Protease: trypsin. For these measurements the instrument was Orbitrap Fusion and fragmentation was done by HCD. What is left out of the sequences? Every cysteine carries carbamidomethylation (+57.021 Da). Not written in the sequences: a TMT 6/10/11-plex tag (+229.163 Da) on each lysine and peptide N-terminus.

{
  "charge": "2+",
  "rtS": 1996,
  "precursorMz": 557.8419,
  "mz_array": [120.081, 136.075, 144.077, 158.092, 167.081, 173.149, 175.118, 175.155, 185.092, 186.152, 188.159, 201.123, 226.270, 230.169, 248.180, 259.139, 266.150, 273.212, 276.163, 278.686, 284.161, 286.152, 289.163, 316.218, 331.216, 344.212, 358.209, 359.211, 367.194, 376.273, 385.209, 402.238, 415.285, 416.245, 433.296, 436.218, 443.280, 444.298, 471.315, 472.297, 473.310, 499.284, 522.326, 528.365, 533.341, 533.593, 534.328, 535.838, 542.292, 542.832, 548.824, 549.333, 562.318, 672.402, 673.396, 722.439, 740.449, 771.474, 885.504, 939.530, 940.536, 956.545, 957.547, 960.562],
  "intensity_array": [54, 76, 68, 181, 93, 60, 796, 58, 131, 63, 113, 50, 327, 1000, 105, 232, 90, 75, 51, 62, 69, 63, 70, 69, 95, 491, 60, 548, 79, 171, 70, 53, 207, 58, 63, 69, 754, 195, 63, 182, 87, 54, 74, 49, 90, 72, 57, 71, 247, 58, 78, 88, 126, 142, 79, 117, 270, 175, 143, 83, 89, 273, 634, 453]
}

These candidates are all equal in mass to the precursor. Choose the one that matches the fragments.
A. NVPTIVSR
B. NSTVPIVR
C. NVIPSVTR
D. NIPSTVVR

NVIPSVTR (C). Tally of matched b and y ions: 5 for A, 3 for B, 7 for C and 3 for D.

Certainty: 95%
Fragment assignments: 175.118 = y1+ | 276.163 = y2+ | 672.402 = y6+ | 771.474 = y7+ | 344.212 = b1+ | 443.280 = b2+ | 740.449 = b5+ | 158.092 = y1-NH3+ | 259.139 = y2-NH3+ | 358.209 = y3-NH3+ | 542.292 = y5-NH3+ | 722.439 = b5-H2O+ | 316.218 = a1+ | 415.285 = a2+ | 528.365 = a3+ | 549.333 = parent-NH3++ | 266.150 = int. PSV-H2O | 284.161 = int. PSV | 385.209 = int. PSVT | 230.169 = tag ion